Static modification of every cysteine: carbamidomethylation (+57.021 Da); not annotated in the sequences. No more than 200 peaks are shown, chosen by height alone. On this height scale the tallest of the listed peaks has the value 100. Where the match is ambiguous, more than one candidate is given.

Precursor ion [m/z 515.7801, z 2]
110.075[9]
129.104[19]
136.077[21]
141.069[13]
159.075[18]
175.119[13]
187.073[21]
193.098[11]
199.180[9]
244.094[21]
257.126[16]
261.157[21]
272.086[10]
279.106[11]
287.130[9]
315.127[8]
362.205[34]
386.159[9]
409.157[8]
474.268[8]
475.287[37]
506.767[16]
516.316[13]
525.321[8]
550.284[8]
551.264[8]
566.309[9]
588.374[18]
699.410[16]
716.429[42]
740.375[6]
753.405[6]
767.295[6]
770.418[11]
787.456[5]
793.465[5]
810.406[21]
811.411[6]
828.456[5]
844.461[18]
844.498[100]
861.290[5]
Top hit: GEGAQLLTGGK
Probability correct: 99%
Modified residues: none
Formula: C43H75N13O16
Mass error: +0.2 ppm
Intensity explained: 65%
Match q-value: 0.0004
Measured neutral mass: 1029.546 Da
Ions assigned:
y1-H2O: 129.104
a2: 159.075
b2: 187.073
b3: 244.094
internal GAQ: 257.126
y3: 261.157
b4: 315.127
y4: 362.205
y5: 475.287
precursor-H2O²⁺: 506.767
y6: 588.374
y7-NH3: 699.410
y7: 716.429
b8: 770.418
y8: 787.456
b9-NH3: 810.406
b9-NH3 13C: 811.411
y9: 844.498

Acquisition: The sample was digested using trypsin. What were the spectra measured on? Orbitrap Fusion.